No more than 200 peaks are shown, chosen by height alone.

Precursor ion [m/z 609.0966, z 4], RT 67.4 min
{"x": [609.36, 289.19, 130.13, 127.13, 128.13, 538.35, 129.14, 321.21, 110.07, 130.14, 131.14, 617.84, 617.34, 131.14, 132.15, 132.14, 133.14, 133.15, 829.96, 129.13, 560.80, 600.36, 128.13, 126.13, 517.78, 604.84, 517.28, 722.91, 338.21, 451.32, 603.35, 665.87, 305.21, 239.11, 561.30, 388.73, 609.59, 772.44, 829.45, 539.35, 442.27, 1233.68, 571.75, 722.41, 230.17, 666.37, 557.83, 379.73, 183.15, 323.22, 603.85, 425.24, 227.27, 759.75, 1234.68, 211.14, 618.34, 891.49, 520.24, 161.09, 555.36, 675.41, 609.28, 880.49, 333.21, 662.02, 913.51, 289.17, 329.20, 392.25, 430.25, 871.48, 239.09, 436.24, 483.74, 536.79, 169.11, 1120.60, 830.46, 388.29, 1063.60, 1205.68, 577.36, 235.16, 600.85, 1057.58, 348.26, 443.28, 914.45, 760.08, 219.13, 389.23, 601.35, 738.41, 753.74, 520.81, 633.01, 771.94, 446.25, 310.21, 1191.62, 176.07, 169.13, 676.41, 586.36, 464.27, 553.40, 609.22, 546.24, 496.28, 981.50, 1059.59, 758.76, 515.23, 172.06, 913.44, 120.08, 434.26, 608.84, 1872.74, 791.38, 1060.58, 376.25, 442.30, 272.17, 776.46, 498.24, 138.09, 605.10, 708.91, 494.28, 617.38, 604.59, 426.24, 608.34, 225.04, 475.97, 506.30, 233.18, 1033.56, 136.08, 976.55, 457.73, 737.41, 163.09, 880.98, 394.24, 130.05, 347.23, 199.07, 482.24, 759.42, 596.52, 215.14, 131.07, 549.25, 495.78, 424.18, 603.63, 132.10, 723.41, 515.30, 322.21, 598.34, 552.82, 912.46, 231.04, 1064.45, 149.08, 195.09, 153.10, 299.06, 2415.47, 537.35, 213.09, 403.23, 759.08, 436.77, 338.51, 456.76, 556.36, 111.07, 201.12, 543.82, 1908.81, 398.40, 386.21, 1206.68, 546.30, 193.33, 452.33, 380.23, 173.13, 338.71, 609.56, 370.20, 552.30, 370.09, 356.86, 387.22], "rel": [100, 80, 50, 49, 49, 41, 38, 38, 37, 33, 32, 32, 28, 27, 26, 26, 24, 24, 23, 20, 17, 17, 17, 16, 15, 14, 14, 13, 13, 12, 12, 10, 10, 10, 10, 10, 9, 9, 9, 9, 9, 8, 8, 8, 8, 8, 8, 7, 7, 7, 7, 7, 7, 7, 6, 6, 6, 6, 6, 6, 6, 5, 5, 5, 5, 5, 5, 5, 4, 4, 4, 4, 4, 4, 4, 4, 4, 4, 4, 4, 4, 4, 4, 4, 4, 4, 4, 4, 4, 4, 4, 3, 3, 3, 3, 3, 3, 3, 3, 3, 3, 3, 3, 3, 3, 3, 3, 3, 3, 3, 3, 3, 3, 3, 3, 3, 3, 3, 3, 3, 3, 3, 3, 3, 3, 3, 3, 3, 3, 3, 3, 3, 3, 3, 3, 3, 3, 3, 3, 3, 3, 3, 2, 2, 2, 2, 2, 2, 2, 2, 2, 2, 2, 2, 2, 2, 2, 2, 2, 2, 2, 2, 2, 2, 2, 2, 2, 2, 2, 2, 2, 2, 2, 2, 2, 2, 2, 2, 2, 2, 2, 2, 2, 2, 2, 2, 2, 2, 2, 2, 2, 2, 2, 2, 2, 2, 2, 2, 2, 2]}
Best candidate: [TMTpro]-RETNLDSLPLVDTHSK[TMTpro] (99%)
Modifications: a TMTpro tag on the N-terminus and a TMTpro tag on K16
Theoretical neutral mass: 2432.3520 Da
Precursor error: +2.2 ppm
Explained intensity: 54%
Neutral mass: 2432.357 Da
Specificity: one end was not made by the enzyme
Residues the ladder does not order: R1-N4, L5-D6
Ions assigned: 110.07 = immonium H, 111.07 = immonium H isotope, 126.13 = reporter ion, 127.13 = reporter ion, 128.13 = reporter ion, 128.13 = reporter ion, 129.13 = reporter ion, 129.14 = reporter ion, 130.13 = reporter ion, 130.14 = reporter ion, 131.14 = reporter ion, 131.14 = reporter ion, 132.14 = reporter ion, 132.15 = reporter ion, 133.14 = reporter ion, 133.15 = reporter ion, 305.21 = tag ion, 310.21 = int(PLV), 329.20 = y3-H2O^2+, 338.21 = y3^2+, 338.71 = y3^2+ isotope, 379.73 = y4-H2O^2+, 380.23 = y4-H2O^2+ isotope, 388.73 = y4^2+, 389.23 = y4^2+ isotope, 403.23 = b4^2+, 425.24 = int(PLVD), 426.24 = int(PLVD) isotope, 446.25 = y5^2+, 451.32 = y1, 452.33 = y1 isotope, 495.78 = y6^2+, 517.28 = b6^2+, 517.78 = b6^2+ isotope, 538.35 = y2, 539.35 = y2 isotope, 560.80 = b7^2+, 561.30 = b7^2+ isotope, 600.85 = y8^2+, 601.35 = y8^2+ isotope, 604.59 = precursor-H2O^4+, 604.84 = precursor-NH3^4+, 605.10 = precursor-NH3^4+ isotope, 617.34 = b8^2+, 617.84 = b8^2+ isotope, 618.34 = b8^2+ 2nd isotope, 665.87 = b9^2+, 666.37 = b9^2+ isotope, 675.41 = y3, 676.41 = y3 isotope, 722.41 = b10^2+, 722.91 = b10^2+ isotope, 723.41 = b10^2+ 2nd isotope, 771.94 = b11^2+, 776.46 = y4, 829.45 = b12^2+, 891.49 = y5, 1033.56 = b6, 1120.60 = b7, 1205.68 = a8, 1206.68 = a8 isotope, 1233.68 = b8, 1234.68 = b8 isotope

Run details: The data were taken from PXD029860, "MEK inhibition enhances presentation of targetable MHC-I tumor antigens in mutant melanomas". Biological source: Homo sapiens. MHC-I peptide immunoprecipitation from melanoma cell lines treated with MEK inhibitors (binimetinib or trametinib), multiplexed quantitative LC-MS/MS on Orbitrap Q Exactive HF-X or Orbitrap Exploris 480. Sample conditions: strain: SK-MEL-5; material: melanoma cells. Peptides were generated by digestion with trypsin. Instrument: Orbitrap Exploris 480, HCD.